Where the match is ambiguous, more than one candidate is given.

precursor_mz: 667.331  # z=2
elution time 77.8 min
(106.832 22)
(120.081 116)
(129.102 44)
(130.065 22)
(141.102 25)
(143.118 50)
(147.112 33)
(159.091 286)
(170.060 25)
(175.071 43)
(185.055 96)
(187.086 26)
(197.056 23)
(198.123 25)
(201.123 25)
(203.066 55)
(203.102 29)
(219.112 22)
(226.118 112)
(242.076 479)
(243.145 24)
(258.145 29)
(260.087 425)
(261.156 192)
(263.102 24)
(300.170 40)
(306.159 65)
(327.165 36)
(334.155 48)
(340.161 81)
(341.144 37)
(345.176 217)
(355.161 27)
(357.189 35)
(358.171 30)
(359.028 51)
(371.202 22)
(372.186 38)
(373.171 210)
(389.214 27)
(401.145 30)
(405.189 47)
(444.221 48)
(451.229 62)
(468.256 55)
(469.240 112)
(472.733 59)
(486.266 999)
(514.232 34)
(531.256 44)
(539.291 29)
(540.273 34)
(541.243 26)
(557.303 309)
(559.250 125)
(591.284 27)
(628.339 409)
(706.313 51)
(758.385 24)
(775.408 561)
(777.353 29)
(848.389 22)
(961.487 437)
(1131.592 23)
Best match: DSGLWFAAPQNK
Confidence in the match: 0.99
PTMs: none
Elemental formula: C61H88N16O18
Theoretical neutral mass: 1332.6463 Da
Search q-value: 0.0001
Order taken from the database: D1-S2
Identified fragments:
486.266 y4
775.408 y7
242.076 b3-H2O
961.487 y8
260.087 b3
628.339 y6
557.303 y5
159.091 imm(W)
345.176 a4
373.171 b4
261.156 y2
559.250 b5
120.081 imm(F)
226.118 int. PQ
469.240 y4-NH3
185.055 b2-H2O
340.161 int. PQN
306.159 y6-NH3++
472.733 y8-NH3++
468.256 y4-H2O
203.066 b2
706.313 b6
444.221 int. SGLW
334.155 int. WF
405.189 int. WFA
531.256 a5
129.102 y1-H2O
175.071 a2
300.170 int. LW
372.186 y3-NH3
357.189 int. GLW
540.273 y5-NH3
147.112 y1
777.353 b7
258.145 int. SGL
389.214 y3
355.161 b4-H2O
541.243 b5-H2O
198.123 int. PQ-CO
758.385 y7-NH3
243.145 y2-H2O
1131.592 y10
371.202 y3-H2O
848.389 b8
219.112 int. FA

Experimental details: The sample analysed here came from Marchantia polymorpha. Sample conditions: run type: fraction series; material: thallus with rhizoids; pooled conditions: Tak-1, Tak-2, Mpfer-1, Mpmri-1; extract: strong cation exchange fractionation; fraction: SCX fraction 5. Digestion enzyme: trypsin. The fragmentation method was HCD, and the measurements were made on Q Exactive Plus.